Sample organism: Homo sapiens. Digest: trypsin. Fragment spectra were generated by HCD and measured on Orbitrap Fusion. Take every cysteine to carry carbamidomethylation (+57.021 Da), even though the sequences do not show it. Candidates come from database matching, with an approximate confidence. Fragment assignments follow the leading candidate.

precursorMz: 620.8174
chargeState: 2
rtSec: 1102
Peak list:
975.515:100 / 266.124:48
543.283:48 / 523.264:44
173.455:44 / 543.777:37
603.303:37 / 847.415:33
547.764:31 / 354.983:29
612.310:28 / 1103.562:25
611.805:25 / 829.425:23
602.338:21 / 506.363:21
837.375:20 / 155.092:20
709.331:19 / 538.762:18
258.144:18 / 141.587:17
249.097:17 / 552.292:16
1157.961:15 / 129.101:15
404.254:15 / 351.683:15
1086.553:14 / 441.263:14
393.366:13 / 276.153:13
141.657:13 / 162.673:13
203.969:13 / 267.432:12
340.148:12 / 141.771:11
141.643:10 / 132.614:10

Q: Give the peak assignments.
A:
975.515,y8+
266.124,b2+
543.283,y9-H2O++
543.777,y9-NH3++
847.415,y7+
547.764,b9++
612.310,parent-NH3++
1103.562,y9+
611.805,parent-H2O++
837.375,b7+
709.331,b6+
538.762,b9-H2O++
258.144,y2-H2O+
249.097,b2-NH3+
552.292,y9++
129.101,y1-H2O+
404.254,y3+
1086.553,y9-NH3+
276.153,y2+

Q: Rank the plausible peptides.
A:
1. HQKDEAQKEK (prob. 0.99)

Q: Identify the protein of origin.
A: MAP7 domain-containing protein 3 (MAP7D3, Q8IWC1), residues 132 to 141.